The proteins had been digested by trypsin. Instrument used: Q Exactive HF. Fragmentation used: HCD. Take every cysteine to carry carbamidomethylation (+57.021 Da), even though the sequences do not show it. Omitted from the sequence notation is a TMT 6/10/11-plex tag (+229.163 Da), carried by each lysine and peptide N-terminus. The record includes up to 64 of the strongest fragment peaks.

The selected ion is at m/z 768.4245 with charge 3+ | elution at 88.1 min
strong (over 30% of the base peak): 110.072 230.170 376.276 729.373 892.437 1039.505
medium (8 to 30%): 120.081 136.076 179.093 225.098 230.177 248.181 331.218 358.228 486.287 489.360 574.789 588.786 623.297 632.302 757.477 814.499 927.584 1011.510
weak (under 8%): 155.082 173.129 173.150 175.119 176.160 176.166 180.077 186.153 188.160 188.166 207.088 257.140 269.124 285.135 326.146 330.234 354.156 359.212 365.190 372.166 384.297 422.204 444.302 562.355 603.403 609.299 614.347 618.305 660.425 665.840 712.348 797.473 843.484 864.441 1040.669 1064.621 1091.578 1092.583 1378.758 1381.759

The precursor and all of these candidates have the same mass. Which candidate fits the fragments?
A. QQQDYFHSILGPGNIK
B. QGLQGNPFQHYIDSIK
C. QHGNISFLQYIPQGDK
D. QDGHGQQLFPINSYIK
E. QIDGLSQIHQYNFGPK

A, sequence QQQDYFHSILGPGNIK. Matched b and y fragment ions: 16 for A, 4 for B, 2 for C, 3 for D and 3 for E.

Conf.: very strong, 99%
Identified fragments:
imm(H)	110.07
b4	729.37
whole tag	230.17
b6	1039.51
b5	892.44
y1	376.28
y6	814.50
imm(F)	120.08
imm(Y)	136.08
b8-H2O²⁺	623.30
y5	757.48
a6	1011.51
b7²⁺	588.79
y2	489.36
HS internal	225.10
b2	486.29
b8²⁺	632.30
y7	927.58
b1	358.23
HS-H2O internal	207.09
a5	864.44
y3	603.40
y4	660.43
PGN internal	269.12
b3	614.35
FH internal	285.14
a1	330.23
GP internal	155.08
FH-CO internal	257.14
y8	1040.67
b4-NH3	712.35
GPGN internal	326.15
y6-NH3	797.47
FHS-H2O internal	354.16
FHS internal	372.17